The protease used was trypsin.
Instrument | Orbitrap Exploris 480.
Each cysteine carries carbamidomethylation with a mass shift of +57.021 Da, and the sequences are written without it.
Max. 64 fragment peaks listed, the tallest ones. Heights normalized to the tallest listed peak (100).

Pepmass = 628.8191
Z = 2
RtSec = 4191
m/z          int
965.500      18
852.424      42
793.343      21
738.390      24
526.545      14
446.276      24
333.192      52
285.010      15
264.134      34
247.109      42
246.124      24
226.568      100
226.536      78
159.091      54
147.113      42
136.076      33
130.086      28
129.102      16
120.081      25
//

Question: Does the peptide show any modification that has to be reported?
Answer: None.

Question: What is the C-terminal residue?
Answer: Lysine, K.

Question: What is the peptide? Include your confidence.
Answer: QYINYELWK
Est. probability: 0.99

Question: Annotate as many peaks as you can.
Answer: 129.102 y1-H2O | 130.086 y1-NH3 | 136.076 Y immonium | 147.113 y1 | 159.091 W immonium | 264.134 a2 | 333.192 y2 | 446.276 y3 | 852.424 y6

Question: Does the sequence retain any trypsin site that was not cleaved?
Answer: Missed cleavages: none.

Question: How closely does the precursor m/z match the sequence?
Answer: Error -0.1 ppm vs. calculated m/z 628.8191.